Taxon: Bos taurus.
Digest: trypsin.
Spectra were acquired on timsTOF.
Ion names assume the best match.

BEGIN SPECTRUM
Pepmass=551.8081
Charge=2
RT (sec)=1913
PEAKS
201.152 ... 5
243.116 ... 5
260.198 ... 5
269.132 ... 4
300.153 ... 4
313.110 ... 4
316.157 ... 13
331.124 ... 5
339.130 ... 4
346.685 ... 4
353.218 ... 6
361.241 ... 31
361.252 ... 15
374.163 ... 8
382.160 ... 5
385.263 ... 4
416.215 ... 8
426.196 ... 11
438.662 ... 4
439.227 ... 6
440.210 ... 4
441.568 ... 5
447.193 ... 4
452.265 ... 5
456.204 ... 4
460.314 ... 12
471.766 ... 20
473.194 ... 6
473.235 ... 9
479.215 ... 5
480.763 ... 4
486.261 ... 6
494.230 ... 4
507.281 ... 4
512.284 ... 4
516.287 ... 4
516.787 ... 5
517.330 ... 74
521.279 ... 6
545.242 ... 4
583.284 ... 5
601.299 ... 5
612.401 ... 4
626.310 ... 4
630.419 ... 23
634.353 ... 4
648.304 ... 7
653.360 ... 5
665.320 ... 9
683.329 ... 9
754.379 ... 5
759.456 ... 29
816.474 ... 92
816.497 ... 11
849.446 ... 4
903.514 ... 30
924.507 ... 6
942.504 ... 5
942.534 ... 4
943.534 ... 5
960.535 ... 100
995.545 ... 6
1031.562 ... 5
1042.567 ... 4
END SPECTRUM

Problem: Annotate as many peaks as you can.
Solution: y2 260.198, int(GEL) 300.153, int(GSGE) 331.124, y3 361.241, y9^2+ 452.265, y4 460.314, y10-H2O^2+ 471.766, b6 473.194, y10^2+ 480.763, y11-H2O^2+ 507.281, y11^2+ 516.287, y11^2+ 13C 516.787, y5 517.330, y6-H2O 612.401, y6 630.419, y7 759.456, y8 816.474, y9 903.514, y10-H2O 942.534, y10-H2O 13C 943.534, y10 960.535, y11 1031.562

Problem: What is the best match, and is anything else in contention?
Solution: AAGSGELGVTIK, probability 99%

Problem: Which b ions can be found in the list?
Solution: b6.